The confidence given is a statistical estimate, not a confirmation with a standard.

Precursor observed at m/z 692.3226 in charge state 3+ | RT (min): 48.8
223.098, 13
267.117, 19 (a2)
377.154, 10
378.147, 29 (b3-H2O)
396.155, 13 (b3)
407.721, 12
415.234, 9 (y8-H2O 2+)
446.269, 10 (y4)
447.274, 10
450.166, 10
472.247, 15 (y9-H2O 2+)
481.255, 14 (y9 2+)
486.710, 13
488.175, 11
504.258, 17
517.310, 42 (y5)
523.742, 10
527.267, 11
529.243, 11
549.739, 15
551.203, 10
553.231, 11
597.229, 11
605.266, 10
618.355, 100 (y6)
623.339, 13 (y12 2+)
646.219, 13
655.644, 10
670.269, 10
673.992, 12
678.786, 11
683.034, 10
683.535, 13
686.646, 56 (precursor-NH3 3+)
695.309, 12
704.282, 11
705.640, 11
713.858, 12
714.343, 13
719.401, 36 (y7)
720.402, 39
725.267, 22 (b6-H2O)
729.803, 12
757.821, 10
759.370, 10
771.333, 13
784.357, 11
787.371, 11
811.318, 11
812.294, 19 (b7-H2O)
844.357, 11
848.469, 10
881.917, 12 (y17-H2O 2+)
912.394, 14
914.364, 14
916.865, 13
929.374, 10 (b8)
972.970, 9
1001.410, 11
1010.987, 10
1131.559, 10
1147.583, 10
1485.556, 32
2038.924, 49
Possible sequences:
1) MYTESMSVANNQTTATLGR | fairly high, 90%
Formula: C84H139N25O32S2 | Precursor mass error: +0.0 ppm | Bond coverage: 8 of 18 | Organism: Flavobacterium johnsoniae | Order not fixed by the main ion series: M1-T3, E4-S7, A9-N10, N11-Q12, T16-R19

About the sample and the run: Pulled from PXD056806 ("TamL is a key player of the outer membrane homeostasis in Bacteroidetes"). The sample is from Flavobacterium johnsoniae. Recorded for this sample: medium: CYE medium. The proteins underwent trypsin digestion. MS used: timsTOF Pro.